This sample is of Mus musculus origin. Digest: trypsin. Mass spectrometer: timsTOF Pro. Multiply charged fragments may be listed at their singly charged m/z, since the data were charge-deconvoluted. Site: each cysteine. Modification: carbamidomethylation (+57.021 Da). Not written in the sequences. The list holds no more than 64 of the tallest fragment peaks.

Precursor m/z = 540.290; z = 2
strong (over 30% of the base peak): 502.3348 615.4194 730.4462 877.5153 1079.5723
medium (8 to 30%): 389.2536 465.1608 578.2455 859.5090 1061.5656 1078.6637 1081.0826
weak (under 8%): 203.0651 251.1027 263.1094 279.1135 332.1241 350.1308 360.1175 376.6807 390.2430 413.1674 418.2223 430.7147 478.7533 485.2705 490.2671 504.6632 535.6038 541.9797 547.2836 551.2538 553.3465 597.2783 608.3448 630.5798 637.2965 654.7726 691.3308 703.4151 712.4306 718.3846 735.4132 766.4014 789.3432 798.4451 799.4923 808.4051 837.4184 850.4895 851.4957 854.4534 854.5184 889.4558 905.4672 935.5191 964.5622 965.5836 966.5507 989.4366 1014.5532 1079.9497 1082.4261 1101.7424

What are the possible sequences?
DSFDIIK[+86.0368]R (high)

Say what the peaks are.
b2 203.0651; b3-H2O 332.1241; b3 350.1308; y2 389.2536; b4 465.1608; y3 502.3348; b5 578.2455; y4 615.4194; b6 691.3308; y5-H2O 712.4306; y5 730.4462; y6-H2O 859.5090; y6 877.5153; b7 905.4672; parent 1079.5723

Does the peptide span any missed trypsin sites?
Missed sites: 0.